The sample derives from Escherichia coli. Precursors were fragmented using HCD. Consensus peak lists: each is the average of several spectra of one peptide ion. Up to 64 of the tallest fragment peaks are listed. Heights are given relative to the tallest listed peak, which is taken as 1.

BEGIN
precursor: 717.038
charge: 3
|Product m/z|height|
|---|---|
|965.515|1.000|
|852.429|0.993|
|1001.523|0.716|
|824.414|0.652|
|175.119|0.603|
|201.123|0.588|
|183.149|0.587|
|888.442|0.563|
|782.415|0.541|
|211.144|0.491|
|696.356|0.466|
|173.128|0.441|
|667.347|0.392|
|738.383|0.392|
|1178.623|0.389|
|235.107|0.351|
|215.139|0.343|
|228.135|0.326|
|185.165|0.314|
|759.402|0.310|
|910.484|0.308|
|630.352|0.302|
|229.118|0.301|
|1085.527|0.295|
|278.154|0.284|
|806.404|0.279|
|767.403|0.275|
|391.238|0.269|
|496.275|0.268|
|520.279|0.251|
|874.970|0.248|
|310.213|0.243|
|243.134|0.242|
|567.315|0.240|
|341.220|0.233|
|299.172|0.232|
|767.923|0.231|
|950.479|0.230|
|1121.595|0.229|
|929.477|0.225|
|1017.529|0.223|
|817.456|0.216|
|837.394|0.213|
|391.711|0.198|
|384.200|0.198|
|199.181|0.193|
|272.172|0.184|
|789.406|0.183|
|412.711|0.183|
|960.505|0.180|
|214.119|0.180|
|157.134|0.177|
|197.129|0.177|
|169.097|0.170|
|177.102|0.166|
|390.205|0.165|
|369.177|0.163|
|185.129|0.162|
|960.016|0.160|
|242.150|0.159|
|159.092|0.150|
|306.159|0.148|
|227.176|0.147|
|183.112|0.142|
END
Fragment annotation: y2 +MK (278.15), y3 +L (391.24), y4 +E (520.28), y5 +F (667.35), y6 +A (738.38), y7 +N (852.43), y8 +L (965.52), y10 +GV (1121.60), y11 +G (1178.62), b2 +PI (211.14), b3 +V (310.21), b5 +AD (496.28), b6 +A (567.32), b7 +E (696.36), b9 +AG (824.41), b12 +FGG (1085.53), y20-18^2+ (1017.53), b9-18 (806.40), a2 (183.15), int. GGV (214.12), int. EL-28 (215.14), int. LN (228.14), int. EL (243.13), int. LNA (299.17), int. FEL (390.21)
ID: PIVADAEAGFGGVLNAFELMK [99%]
Elemental formula: C98H153N23O29S
Calculated mass: 2148.0925 Da
Residues whose order the peaks leave open: P1-I2, A4-D5, A8-G9, M20-K21